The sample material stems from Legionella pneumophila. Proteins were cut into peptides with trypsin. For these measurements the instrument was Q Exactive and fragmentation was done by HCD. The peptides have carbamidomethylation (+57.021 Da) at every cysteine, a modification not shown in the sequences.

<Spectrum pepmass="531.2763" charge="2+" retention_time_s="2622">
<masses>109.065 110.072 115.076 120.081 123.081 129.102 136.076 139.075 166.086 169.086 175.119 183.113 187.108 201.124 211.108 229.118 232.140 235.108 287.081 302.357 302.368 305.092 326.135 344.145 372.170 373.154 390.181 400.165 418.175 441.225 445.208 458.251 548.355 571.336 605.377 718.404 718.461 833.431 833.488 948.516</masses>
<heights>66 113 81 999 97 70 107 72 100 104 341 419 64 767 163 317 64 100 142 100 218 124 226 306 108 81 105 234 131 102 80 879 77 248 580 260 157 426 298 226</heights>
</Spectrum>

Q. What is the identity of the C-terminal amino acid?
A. R = arginine.

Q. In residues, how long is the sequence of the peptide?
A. The peptide is 8 residues long.

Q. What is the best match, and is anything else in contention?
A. EVDFLPWR
Assignment confidence: firm, 99%

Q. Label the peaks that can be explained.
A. 120.081 (imm. F) | 175.119 (y1) | 201.124 (a2) | 211.108 (b2-H2O) | 229.118 (b2) | 326.135 (b3-H2O) | 344.145 (b3) | 441.225 (y3-NH3) | 458.251 (y3) | 571.336 (y4) | 718.404 (y5) | 833.431 (y6)

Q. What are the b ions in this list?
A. b2 and b3.

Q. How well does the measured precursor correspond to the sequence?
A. The error is +3.6 ppm, given a calculated m/z of 531.2744.